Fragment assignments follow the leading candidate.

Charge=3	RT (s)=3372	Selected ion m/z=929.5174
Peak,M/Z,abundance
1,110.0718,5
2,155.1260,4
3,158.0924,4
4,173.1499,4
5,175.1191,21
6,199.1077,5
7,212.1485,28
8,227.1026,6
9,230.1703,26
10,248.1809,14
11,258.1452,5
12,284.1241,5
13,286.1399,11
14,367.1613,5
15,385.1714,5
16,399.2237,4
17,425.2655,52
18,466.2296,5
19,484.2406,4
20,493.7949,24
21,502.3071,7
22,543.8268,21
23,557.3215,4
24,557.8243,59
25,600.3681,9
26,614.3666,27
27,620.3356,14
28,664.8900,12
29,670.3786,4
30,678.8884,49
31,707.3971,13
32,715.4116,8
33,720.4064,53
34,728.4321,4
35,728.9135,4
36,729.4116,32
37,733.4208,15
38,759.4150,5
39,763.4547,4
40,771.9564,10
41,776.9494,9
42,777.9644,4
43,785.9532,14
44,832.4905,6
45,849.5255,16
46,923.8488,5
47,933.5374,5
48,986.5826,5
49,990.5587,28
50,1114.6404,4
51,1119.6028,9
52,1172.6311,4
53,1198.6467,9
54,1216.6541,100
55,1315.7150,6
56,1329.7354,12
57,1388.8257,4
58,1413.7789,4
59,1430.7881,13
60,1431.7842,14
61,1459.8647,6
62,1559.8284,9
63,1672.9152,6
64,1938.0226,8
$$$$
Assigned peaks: 175.1191 [y1 +R], 620.3356 [y6], 733.4208 [y7 +I], 832.4905 [y8 +V], 933.5374 [y9 +T], 990.5587 [y10 +G], 1119.6028 [y11 +E], 1216.6541 [y12 +P], 1329.7354 [y13 +L], 1430.7881 [y14 +T], 1559.8284 [y15 +E], 1672.9152 [y16 +L], 1938.0226 [y18 +HQ], 849.5255 [b3 +(+229.16)-FK(+229.16)D], 425.2655 [b3 2+], 986.5826 [b4 +H], 493.7949 [b4 2+], 1114.6404 [b5 +Q], 557.8243 [b5 2+], 614.3666 [b6 2+ +L], 678.8884 [b7 2+ +E], 729.4116 [b8 2+ +T], 785.9532 [b9 2+ +L], 158.0924 [y1-NH3], 715.4116 [y7-H2O], 1198.6467 [y12-H2O], 670.3786 [b7-NH3 2+], 720.4064 [b8-H2O 2+], 776.9494 [b9-H2O 2+], 923.8488 [precursor-NH3 3+], 199.1077 [int. PE-CO], 227.1026 [int. PE], 258.1452 [int. GTV], 284.1241 [int. PEG], 385.1714 [int. PEGT], 484.2406 [int. PEGTV], 110.0718 [imm(H)], 230.1703 [whole tag], 1431.7842 [y14 M+1]
Peptide call: (+229.16)-FK(+229.16)DHQLETLPEGTVIGTSSLR
Probability correct: 0.99
Modifications: a TMT 6/10/11-plex tag on the N-terminus and a TMT 6/10/11-plex tag on K2; Molecular formula: C118[13C]8H206N30[15N]2O38; Intensity explained: 78%; Bonds covered: 14 of 20; Order not fixed by the main ion series: F1-D3, G16-L20

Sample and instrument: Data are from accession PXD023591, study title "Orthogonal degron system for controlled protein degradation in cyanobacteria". Source organism: Synechococcus elongatus PCC 7942 = FACHB-805. Experimental condition: strain: PCC 7942; method: TMT labelling, nanoLC-MS/MS Q Exactive HF-X, HCD DDA; mixed conditions: uninduced, 2 h induced, 4 h induced degron system (3 replicates each). Enzyme: trypsin.